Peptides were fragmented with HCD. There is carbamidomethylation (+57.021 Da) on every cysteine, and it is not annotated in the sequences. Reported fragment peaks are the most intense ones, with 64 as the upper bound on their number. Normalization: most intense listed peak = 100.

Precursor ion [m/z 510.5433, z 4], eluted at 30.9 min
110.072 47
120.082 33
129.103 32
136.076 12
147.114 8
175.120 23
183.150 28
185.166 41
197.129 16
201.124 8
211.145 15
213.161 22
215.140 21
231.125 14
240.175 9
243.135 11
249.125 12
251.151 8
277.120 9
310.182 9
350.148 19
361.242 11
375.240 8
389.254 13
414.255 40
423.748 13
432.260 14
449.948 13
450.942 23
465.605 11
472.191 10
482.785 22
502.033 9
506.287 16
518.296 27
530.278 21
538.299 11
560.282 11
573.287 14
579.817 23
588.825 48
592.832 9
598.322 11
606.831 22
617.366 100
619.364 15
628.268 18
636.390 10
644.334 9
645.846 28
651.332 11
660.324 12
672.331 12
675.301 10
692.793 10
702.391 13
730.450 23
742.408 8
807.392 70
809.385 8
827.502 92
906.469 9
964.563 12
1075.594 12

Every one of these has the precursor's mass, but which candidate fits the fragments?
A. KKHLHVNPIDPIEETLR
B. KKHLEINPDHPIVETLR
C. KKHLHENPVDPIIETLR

B - KKHLEINPDHPIVETLR. The matched b and y ions number 4 for A, 19 for B and 4 for C.

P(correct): 99%
What each peak is:
  175.120 y1
  389.254 y3
  518.296 y4
  617.366 y5
  730.450 y6
  827.502 y7
  414.255 y7(2+)
  964.563 y8
  482.785 y8(2+)
  588.825 y10(2+)
  645.846 y11(2+)
  702.391 y12(2+)
  129.103 b2(2+)
  636.390 b5
  375.240 b6(2+)
  432.260 b7(2+)
  1075.594 b9
  538.299 b9(2+)
  606.831 b10(2+)
  579.817 y10-H2O(2+)
  240.175 b2-NH3
  619.364 b5-NH3
  310.182 b5-NH3(2+)
  423.748 b7-NH3(2+)
  598.322 b10-NH3(2+)
  506.287 p-NH3(4+)
  183.150 internal PI-CO
  185.166 internal IV-CO
  197.129 internal TL-H2O
  211.145 internal PI
  213.161 internal IV
  215.140 internal TL
  243.135 internal LE
  251.151 internal HL
  350.148 internal PDH
  560.282 internal PDHPI
  110.072 Imm-H